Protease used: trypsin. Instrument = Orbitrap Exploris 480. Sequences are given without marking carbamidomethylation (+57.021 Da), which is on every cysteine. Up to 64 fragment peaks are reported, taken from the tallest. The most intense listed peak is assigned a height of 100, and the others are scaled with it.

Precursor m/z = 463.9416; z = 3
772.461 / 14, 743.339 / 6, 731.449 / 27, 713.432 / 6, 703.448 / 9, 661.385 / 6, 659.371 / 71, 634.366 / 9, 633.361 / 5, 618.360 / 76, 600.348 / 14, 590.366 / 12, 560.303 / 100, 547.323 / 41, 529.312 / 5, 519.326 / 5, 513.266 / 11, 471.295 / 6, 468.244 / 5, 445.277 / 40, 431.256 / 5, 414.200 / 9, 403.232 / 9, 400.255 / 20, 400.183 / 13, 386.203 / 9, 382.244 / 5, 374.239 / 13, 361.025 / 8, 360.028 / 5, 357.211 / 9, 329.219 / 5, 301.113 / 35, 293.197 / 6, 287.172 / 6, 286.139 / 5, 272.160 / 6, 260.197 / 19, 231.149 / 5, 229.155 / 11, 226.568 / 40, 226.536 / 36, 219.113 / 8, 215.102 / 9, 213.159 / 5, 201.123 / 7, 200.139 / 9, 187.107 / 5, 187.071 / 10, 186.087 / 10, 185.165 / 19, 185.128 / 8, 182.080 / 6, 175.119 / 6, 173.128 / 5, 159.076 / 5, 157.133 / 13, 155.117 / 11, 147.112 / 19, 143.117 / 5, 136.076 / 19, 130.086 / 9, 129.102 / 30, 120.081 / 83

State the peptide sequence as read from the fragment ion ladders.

With m/z 463.9416 and charge 3+, the precursor has a neutral mass of 1388.803 Da.

With water plus a proton (19.018) as the starting point, the y ladder from the C-terminus reads:
y1 147.112: +128.094 = K
y2 260.197: +113.085 = L/I
y3 374.239: +114.042 = N
y4 445.277: +71.038 = A
y5 560.303: +115.026 = D
y6 659.371: +99.068 = V
y7 772.461: +113.090 = L/I
Beyond the last y ion, up to the whole peptide (MH+): 617.35 = a gap, left open

With a proton (1.007) as the starting point, the b ladder from the N-terminus reads:
b? 329.219: +328.212 = a gap, left open
b? 400.255: +71.036 = A
b? 547.323: +147.068 = F
b? 618.360: +71.037 = A
b? 731.449: +113.089 = L/I

Sequence with mass gaps: [gap 328.212]AFALVDANLK. I and L are not distinguished.

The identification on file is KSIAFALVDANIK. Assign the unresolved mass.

328.212: KSI, 328.211 by calculation
Whole peptide: calculated 1388.803 Da, measured 1388.803.

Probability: 0.99
Marked peaks: 560.303 = y5, 120.081 = F immonium, 618.360 = b6, 659.371 = y6, 547.323 = b5, 445.277 = y4, 301.113 = internal-DAN, 129.102 = y1-H2O, 731.449 = b7, 400.255 = b4, 185.165 = internal-LV-CO, 147.112 = y1, 260.197 = y2, 772.461 = y7, 600.348 = b6-H2O, 400.183 = internal-VDAN, 374.239 = y3, 157.133 = internal-IA-CO, 590.366 = a6, 187.071 = internal-DA, 186.087 = internal-AN, 414.200 = internal-DANI, 215.102 = internal-VD, 130.086 = y1-NH3, 703.448 = a7, 357.211 = y3-NH3, 403.232 = internal-IAFA, 185.128 = internal-IA, 219.113 = internal-AF, 201.123 = internal-SI, 713.432 = b7-H2O, 272.160 = internal-SIA, 382.244 = b4-H2O, 329.219 = b3, 173.128 = internal-SI-CO, 286.139 = internal-VDA, 159.076 = internal-DA-CO, 529.312 = b5-H2O, 519.326 = a5, 213.159 = internal-LV, 187.107 = internal-VD-CO